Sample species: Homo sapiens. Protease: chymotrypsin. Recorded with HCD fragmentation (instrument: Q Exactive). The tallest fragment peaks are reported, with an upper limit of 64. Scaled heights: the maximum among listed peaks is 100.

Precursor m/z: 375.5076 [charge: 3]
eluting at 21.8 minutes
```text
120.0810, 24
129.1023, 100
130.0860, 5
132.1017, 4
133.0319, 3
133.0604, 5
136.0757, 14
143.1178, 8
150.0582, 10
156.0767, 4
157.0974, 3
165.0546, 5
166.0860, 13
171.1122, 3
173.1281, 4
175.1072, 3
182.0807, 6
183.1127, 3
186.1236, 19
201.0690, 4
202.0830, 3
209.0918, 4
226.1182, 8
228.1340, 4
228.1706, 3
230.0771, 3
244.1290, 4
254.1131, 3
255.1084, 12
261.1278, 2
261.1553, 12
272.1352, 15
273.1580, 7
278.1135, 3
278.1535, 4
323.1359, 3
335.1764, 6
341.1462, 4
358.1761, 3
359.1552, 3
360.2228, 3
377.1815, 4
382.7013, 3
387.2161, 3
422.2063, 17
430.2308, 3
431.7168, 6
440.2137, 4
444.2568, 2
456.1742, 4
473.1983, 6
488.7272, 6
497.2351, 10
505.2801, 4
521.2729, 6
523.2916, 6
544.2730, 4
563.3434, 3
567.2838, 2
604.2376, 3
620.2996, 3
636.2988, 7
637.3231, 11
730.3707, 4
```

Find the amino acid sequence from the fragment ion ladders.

The precursor at m/z 375.5076 with charge 3+ has a neutral mass of 1123.501 Da.

The y-ion series, read from the C-terminus, with a start of 19.018 (water plus a proton):
y1 150.0582: +131.0404 = M
y2 278.1535: +128.0953 = K
y3 335.1764: +57.0229 = G
y4 422.2063: +87.0299 = S
y5 521.2729: +99.0666 = V
y6 636.2988: +115.0259 = D
Whole peptide (MH+) minus the last y ion: 488.21 = unidentified residues

So far the sequence reads {488.21}DVSGKM, with masses in place of the unread parts.

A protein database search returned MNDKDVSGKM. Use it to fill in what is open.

MNDK weighs 488.205, for the gap of 488.21.
Peptide mass: 1123.500 Da (calculated).

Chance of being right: 99%
Peaks accounted for:
m/z 150.0582: y1
m/z 261.1278: y2-17
m/z 278.1535: y2
m/z 335.1764: y3
m/z 382.7013: y7^2
m/z 422.2063: y4
m/z 440.2137: y8^2
m/z 488.7272: y9-17^2
m/z 497.2351: y9^2
m/z 521.2729: y5
m/z 604.2376: b5
m/z 636.2988: y6